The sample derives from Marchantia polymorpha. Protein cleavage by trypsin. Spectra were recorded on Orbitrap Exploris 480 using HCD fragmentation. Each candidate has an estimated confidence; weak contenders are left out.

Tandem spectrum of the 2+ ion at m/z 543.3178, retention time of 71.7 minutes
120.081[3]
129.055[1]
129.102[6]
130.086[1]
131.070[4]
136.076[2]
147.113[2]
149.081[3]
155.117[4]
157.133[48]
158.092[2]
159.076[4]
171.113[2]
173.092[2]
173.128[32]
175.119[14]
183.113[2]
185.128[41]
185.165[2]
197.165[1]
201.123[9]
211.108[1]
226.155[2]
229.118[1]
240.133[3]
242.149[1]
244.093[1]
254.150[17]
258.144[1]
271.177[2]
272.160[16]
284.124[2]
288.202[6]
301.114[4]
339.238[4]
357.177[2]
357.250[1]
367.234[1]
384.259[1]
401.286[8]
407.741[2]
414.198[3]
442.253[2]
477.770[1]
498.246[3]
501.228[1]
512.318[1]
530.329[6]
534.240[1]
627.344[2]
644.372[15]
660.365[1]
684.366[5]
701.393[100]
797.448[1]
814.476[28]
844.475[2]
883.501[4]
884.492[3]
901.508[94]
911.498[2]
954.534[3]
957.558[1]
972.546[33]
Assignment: LASLGNEILR
Match probability: 99%
Modified residues: none | Monoisotopic mass: 1084.6241 Da | Matched intensity: 90% | Bond coverage: 9 of 9 | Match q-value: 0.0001 | Measured neutral mass: 1084.621 Da | Residues whose order the peaks leave open: none
Fragment ions:
* 175.119 = y1
* 288.202 = y2
* 401.286 = y3
* 530.329 = y4
* 644.372 = y5
* 701.393 = y6
* 814.476 = y7
* 407.741 = y7++
* 901.508 = y8
* 972.546 = y9
* 185.128 = b2
* 272.160 = b3
* 158.092 = y1-NH3
* 271.177 = y2-NH3
* 384.259 = y3-NH3
* 512.318 = y4-H2O
* 627.344 = y5-NH3
* 684.366 = y6-NH3
* 797.448 = y7-NH3
* 883.501 = y8-H2O
* 442.253 = y8-H2O++
* 954.534 = y9-H2O
* 477.770 = y9-H2O++
* 254.150 = b3-H2O
* 367.234 = b4-H2O
* 157.133 = a2
* 159.076 = AS internal
* 171.113 = LG internal
* 173.128 = SL-CO internal
* 183.113 = SL-H2O internal
* 201.123 = SL internal
* 240.133 = SLG-H2O internal
* 244.093 = NE internal
* 258.144 = SLG internal
* 301.114 = GNE internal
* 357.177 = NEI internal
* 414.198 = LGNE internal